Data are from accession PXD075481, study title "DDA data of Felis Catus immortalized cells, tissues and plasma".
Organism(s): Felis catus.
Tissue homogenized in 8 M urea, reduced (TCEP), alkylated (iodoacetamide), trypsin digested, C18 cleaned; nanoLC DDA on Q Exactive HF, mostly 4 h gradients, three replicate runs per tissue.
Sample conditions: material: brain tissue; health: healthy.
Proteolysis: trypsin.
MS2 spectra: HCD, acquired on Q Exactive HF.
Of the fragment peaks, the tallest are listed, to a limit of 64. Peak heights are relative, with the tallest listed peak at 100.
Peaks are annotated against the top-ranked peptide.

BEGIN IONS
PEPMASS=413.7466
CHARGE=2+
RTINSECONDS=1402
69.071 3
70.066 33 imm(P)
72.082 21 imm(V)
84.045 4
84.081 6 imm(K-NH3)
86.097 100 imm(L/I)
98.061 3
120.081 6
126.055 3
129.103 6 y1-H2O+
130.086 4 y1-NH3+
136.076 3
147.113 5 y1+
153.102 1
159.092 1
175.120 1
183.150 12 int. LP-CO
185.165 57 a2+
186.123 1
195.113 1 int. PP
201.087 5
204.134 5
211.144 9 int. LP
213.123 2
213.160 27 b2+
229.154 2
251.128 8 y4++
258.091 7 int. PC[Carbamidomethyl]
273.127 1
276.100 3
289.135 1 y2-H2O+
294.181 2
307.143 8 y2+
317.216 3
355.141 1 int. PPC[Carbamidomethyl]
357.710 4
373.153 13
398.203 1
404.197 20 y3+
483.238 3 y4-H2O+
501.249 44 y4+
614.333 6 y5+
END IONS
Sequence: IVLPPC[Carbamidomethyl]K 99%
Modifications: carbamidomethylation on C6
Chemical formula: C38H67N9O9S
Calculated monoisotopic mass: 825.4782 Da
Error: +0.5 ppm
Matched intensity: 85%
Bond coverage: 5 of 6
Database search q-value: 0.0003